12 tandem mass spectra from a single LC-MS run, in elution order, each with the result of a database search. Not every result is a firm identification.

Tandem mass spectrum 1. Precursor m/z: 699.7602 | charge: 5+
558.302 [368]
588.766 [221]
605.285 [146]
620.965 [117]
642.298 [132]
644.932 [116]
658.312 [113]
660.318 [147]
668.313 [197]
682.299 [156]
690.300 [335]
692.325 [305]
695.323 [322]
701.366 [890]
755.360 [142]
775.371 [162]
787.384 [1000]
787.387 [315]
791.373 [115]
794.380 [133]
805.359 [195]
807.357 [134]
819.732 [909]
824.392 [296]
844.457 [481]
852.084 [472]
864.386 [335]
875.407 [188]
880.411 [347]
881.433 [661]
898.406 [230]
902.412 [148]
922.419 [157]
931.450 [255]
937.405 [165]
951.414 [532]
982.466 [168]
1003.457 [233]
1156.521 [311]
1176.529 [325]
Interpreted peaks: y16 3+ (620.965), y21 3+ (787.384), y22 3+ +P (819.732), y23 3+ +P (852.084), b8 (844.457), y16-NH3 2+ (922.419)
ID: KPPPAPQQPPPPPAPHPQQHPQQHPQN[Deamidated]QAHGK (30%) / other (70%)

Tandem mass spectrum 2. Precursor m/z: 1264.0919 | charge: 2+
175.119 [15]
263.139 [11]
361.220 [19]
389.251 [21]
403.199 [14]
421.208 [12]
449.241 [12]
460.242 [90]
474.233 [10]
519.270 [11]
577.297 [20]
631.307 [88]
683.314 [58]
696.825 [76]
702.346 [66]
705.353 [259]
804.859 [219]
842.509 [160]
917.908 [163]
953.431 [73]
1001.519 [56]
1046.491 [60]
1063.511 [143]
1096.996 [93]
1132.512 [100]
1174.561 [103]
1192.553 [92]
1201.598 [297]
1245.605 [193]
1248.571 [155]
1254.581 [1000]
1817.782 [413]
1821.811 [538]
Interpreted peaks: y1 +R (175.119), y3 +VS (361.220), y5 +SE (577.297), y6 +Q (705.353), y9 +SRD (1063.511), y10 +E (1192.553), y12 2+ +AE (696.825), y14 2+ +SE (804.859), y16 2+ +PE (917.908), y17 2+ +A (953.431), y20 2+ +SLS (1096.996), y21 2+ +A (1132.512), b2 +VY (263.139), b4 +AS (421.208), b17 (1821.811), y9-NH3 (1046.491), y10-H2O (1174.561), y16-NH3 (1817.782), b4-H2O (403.199), precursor-H2O 2+ (1254.581)
ID: VYASLSAPESEAEESRDQSEVSR with an M+1 precursor (99%)

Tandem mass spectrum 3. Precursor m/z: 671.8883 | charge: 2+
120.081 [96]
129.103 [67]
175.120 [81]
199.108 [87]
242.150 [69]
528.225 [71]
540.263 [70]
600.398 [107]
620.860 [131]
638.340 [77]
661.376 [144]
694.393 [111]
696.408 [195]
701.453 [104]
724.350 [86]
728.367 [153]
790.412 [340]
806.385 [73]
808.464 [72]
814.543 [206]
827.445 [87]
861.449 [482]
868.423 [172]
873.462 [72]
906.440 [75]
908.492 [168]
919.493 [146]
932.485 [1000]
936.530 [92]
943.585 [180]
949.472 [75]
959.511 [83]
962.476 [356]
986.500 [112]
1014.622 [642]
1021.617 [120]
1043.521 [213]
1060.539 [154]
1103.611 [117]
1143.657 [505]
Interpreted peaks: y5 (600.398), y6 +T (701.453), y7 +L (814.543), y8 +E (943.585), y9 +A (1014.622), y10 +E (1143.657), y11 2+ +P (620.860), b2 +TP (199.108), b5 +EAE (528.225), y1-H2O (129.103), b7-H2O (724.350), internal PEAEL (540.263)
ID: TPEAELTLQVLK with an M+1 precursor (99%)

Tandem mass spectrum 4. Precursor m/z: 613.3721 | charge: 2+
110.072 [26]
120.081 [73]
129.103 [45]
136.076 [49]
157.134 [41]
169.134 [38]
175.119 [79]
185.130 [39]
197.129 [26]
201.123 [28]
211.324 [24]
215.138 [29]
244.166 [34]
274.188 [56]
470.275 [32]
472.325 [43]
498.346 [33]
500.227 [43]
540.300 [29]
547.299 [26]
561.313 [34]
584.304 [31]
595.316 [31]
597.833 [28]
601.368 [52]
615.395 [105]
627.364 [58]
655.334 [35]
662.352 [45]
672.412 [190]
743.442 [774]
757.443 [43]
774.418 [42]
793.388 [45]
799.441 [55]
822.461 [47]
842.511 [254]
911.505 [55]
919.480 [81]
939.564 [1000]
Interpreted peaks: y1 +R (175.119), y4 +ALL (472.325), y5 +E (601.368), y6 +A (672.412), y7 +A (743.442), y8 +V (842.511), y9 +P (939.564), b2 +AL (185.130), a2 (157.134), internal PV-CO (169.134), internal PV (197.129), internal LT (215.138)
ID: ALTPVAAEALLR with an M+1 precursor (99%)
Protein: Vps53 family, N-terminal protein (BN1205_054050, B9QHL6)
Taxon: Toxoplasma gondii

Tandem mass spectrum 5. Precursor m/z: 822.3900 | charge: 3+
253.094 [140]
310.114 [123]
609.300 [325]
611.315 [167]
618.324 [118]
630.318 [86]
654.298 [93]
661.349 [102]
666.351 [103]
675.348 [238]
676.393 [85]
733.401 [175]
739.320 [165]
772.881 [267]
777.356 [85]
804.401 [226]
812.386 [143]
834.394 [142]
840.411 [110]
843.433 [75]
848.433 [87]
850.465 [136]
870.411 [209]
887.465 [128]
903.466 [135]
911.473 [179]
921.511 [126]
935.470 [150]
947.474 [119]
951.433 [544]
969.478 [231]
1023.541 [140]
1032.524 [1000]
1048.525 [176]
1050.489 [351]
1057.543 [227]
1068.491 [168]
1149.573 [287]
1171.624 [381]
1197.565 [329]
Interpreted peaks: none made
ID: no peptide assigned

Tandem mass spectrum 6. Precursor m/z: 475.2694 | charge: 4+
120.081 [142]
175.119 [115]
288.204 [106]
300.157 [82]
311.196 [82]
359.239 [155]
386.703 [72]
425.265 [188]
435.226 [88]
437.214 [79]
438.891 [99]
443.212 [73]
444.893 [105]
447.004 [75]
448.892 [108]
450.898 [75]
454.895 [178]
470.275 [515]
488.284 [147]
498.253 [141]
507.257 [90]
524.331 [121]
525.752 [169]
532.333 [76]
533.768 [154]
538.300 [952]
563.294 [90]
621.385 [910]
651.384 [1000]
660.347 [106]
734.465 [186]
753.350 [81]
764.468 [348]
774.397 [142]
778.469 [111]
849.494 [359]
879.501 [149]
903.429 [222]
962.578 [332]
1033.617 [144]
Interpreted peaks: y1 +R (175.119), y2 +L (288.204), y3 +H (425.265), y4 +V (524.331), y5 +P (621.385), y5 2+ (311.196), y6 +L (734.465), y7 +D (849.494), y8 +L (962.578), y9 +A (1033.617), internal ALD (300.157), internal HALD (437.214), immonium F (120.081)
ID: LFESHLHALDLPVHLR with an M+1 precursor (99%)
Protein: Lysyl-tRNA synthetase, putative (BN1205_087190, B9QPV5)
Taxon: Toxoplasma gondii

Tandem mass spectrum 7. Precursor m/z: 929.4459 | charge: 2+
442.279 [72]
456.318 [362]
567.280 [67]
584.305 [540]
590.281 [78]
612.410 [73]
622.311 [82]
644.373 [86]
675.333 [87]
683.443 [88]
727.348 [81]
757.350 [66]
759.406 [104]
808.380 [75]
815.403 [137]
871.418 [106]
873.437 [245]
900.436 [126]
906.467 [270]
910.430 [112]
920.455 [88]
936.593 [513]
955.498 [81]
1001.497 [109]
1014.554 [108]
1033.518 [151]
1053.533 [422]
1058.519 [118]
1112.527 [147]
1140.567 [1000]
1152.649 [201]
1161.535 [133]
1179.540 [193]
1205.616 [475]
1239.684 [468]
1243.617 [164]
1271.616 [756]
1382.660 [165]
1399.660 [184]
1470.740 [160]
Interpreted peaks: y4 (442.279), y6 +TT (644.373), y7 +D (759.406), y8 +F (906.467), y9 +F (1053.533), y10 +S (1140.567), y11 +M (1271.616), y12 +Q (1399.660), y12-NH3 (1382.660), y13-NH3 2+ (727.348)
ID: AVTDAQMSFFDTTPLGR with an M+1 precursor (99%)
Protein: ABC transporter protein, putative (BN1205_011500, V4ZBS8)
Taxon: Toxoplasma gondii

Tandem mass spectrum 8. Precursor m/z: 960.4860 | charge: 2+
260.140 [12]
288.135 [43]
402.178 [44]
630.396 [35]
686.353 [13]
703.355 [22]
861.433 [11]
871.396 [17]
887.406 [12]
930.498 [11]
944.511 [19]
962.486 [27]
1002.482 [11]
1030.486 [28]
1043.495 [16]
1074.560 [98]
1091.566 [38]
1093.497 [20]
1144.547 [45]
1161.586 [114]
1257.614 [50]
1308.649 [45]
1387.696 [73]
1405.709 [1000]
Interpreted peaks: y6 (630.396), y9 +GQD (930.498), y11 +GS (1074.560), y12 +S (1161.586), y13 +F (1308.649), y14 +P (1405.709), y14 2+ (703.355), b2 +TW (288.135), b3 +N (402.178), y12-NH3 (1144.547), y14-H2O (1387.696), a2 (260.140)
ID: TWNIPFSGSGQDLIASAR (90%)
Protein: ER membrane protein complex subunit 1 (BN1205_043540, B9QF45)
Taxon: Toxoplasma gondii

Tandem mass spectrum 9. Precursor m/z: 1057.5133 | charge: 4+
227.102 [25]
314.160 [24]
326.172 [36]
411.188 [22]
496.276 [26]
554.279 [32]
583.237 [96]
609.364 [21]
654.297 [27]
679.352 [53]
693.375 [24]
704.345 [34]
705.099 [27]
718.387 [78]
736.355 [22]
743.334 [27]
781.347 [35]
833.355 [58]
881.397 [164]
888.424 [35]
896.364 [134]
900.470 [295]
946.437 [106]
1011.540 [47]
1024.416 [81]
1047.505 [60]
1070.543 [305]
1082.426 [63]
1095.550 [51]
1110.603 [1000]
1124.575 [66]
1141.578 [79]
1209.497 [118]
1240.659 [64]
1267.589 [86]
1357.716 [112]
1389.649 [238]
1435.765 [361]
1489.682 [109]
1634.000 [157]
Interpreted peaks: y6 (704.345), y8 +PV (900.470), y10 +PL (1110.603), y13 +PEV (1435.765), y13 2+ (718.387), b12 (1209.497), internal PE (227.102), internal PEV (326.172), internal PPTN[Deamidated] (411.188), internal PVELD (554.279), internal PPTN[Deamidated]GD (583.237)
ID: NAPPTN[Deamidated]GDPTDQPDVQLNAVDIDGFPTPEVPLPVELDAEK with an M+1 precursor (50%) / N[Deamidated]APPTNGDPTDQPDVQLNAVDIDGFPTPEVPLPVELDAEK with an M+1 precursor (5%) / other (45%)

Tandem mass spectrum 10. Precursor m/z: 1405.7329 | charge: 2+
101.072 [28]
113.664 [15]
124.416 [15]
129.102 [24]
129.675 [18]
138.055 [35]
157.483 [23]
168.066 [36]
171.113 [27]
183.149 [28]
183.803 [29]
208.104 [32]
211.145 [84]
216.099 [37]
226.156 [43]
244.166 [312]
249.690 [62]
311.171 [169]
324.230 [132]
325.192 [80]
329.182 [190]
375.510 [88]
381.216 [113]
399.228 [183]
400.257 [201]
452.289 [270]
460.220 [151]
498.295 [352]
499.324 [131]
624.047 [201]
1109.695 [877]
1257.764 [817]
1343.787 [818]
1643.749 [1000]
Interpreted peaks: y2 +PK (244.166), y4 +GV (400.257), y5 +V (499.324), y11 (1109.695), y13 +SF (1343.787), b3 +LSQ (329.182), b4 +M (460.220), y1-H2O (129.102), y2-H2O (226.156), b3-H2O (311.171), internal PL-CO (183.149), internal PL (211.145), internal SQ (216.099), internal PLL (324.230), internal PSTI (399.228), internal PLLQ (452.289), internal PSTIV (498.295), immonium Q (101.072)
ID: LSQMEPLLQM[Oxidation]DYSFPSTIVLVGVPK with an M+2 precursor (70%) / LSQMEPLLQ[Deamidated]M[Oxidation]DYSFPSTIVLVGVPK with an M+1 precursor (15%) / other (15%)
The extra dalton could be deamidation or an isotope peak.
Protein: Eukaryotic translation initiation factor 3 subunit B (BN1205_053270, B9PYW7)
Taxon: Toxoplasma gondii

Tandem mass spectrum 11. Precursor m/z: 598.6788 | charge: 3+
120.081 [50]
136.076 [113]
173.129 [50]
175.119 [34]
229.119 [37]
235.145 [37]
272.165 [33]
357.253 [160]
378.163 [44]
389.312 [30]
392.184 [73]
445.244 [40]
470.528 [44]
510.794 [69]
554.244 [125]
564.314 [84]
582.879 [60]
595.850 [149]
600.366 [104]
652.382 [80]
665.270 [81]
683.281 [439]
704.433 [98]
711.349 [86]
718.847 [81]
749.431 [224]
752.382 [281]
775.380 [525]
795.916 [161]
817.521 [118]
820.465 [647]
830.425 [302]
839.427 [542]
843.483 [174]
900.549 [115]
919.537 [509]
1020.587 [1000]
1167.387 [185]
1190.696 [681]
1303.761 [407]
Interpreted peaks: y1 +R (175.119), y4 +FLE (564.314), y5 +K[Carbamidomethyl] (749.431), y6 +A (820.465), y7 +V (919.537), y8 +T (1020.587), y8 2+ (510.794), y10 +GL (1190.696), y10 2+ (595.850), y11 +L (1303.761), y11 2+ (652.382), b2 +LD (229.119), b3 +Y (392.184), immonium F (120.081), immonium Y (136.076)
ID: LDYVLGLTVAK[Carbamidomethyl]FLER (75%) / other (25%)

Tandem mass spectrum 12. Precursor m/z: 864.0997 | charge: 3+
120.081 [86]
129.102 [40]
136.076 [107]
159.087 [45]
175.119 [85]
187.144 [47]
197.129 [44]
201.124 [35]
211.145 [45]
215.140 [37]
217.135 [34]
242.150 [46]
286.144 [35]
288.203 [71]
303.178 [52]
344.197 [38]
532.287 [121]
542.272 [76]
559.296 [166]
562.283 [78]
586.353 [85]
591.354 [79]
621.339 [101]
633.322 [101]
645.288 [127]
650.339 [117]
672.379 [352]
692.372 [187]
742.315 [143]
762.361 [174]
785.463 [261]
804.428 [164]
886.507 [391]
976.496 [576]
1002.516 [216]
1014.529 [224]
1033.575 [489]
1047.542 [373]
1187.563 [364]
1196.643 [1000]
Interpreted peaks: y1 +R (175.119), y2 +Q (303.178), y4 +QQ (559.296), y5 +L (672.379), y6 +L (785.463), y7 +T (886.507), y8 +F (1033.575), y9 +Y (1196.643), y20 2+ (1187.563), b2 +TL (215.140), y4-NH3 (542.272), b2-H2O (197.129), a2 (187.144), internal LQ (242.150), immonium F (120.081), immonium Y (136.076)
ID: TLEGTM[Oxidation]DPFAQ[Deamidated]LAYFTLLQQQR with an M+2 precursor (70%) / TLEGTM[Oxidation]DPFAQLAYFTLLQQQR with an M+3 precursor (20%)
The extra dalton could be deamidation or an isotope peak.
Protein: Uncharacterized protein (BN1205_037180, B6KSV3)
Taxon: Toxoplasma gondii

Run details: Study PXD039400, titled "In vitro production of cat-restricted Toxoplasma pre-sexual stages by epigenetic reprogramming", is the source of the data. The study covers Homo sapiens and Toxoplasma gondii RH. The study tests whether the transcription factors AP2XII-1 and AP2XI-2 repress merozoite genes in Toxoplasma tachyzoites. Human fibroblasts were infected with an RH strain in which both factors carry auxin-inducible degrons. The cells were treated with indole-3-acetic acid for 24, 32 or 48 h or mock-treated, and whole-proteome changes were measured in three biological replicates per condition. The sample: strain: RH AP2XII-1 mAID / AP2XI-2 mAID; material: infected human foreskin fibroblast cells; genotype: AP2XII-1 and AP2XI-2 conditional double knockdown (auxin-inducible degron); treatment: indole-3-acetic acid (AP2 depletion); time: 48 h; medium: DMEM with 10% fetal bovine serum. The peptides result from digestion with trypsin. Mass spectrometer: Q Exactive HF.